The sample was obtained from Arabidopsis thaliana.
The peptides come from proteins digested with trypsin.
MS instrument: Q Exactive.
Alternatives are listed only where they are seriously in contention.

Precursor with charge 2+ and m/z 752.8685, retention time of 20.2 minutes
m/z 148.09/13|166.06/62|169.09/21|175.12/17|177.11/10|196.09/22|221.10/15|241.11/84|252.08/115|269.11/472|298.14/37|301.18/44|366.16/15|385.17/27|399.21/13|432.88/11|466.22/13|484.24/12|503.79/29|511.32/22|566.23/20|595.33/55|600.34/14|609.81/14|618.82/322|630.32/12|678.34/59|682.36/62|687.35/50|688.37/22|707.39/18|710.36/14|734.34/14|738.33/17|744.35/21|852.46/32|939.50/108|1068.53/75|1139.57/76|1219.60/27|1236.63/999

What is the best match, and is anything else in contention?
MHPAESVASPVSHR
Match confidence: 0.99
Could also be: n/a

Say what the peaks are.
175.12 [y1], 399.21 [y3], 595.33 [y5], 682.36 [y6], 852.46 [y8], 939.50 [y9], 1068.53 [y10], 1139.57 [y11], 1236.63 [y12], 618.82 [y12(2+)], 687.35 [y13(2+)], 269.11 [b2], 366.16 [b3], 566.23 [b5], 1219.60 [y12-NH3], 609.81 [y12-H2O(2+)], 678.34 [y13-H2O(2+)], 241.11 [a2], 744.35 [prec-NH3(2+)], 169.09 [int PA], 298.14 [int PAE], 385.17 [int PAES], 484.24 [int PAESV]

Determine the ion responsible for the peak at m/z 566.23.
Assignment for m/z 566.23: b5, i.e. the first 5 residues (MHPAE), charge 1+.